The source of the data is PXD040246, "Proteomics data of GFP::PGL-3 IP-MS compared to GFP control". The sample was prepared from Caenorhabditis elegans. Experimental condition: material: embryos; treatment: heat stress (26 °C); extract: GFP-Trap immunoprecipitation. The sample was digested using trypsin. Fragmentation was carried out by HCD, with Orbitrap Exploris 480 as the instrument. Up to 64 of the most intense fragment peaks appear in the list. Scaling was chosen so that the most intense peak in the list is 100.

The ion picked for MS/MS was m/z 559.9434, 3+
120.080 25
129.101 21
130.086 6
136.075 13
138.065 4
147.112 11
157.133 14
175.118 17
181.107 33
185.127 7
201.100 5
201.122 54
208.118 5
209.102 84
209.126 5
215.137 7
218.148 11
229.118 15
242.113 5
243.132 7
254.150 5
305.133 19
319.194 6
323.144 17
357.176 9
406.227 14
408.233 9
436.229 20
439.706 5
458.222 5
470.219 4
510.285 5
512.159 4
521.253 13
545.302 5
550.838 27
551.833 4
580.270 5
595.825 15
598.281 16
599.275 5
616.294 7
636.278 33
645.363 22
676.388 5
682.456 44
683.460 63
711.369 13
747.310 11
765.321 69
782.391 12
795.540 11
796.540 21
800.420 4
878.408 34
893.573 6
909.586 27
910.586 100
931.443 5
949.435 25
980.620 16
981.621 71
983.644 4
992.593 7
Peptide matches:
* DLQTGTIALEDDSTAK - firm, 99%
Theoretical neutral mass: 1676.8105 Da
Precursor error: -1.3 ppm
Cleavages seen: 13 of 15
Protein match: Cullin-associated NEDD8-dissociated protein 1 (cand-1, G5ED41)
Observed mass: 1676.808 Da
Annotation: y7 = 765.321 | a2 = 201.122 | y8 = 878.408 | y6 = 636.278 | y9 = 949.435 | y1-18 = 129.101 | b6-18 = 598.281 | b2 = 229.118 | y4 = 406.227 | y5 = 521.253 | b7-18 = 711.369 | b8-18 = 782.391 | y2 = 218.148 | y7-18 = 747.310 | y1 = 147.112 | b3 = 357.176 | b6 = 616.294 | y1-17 = 130.086 | y3 = 319.194 | y8^2 = 439.706 | y9-18 = 931.443 | b4 = 458.222 | b8 = 800.420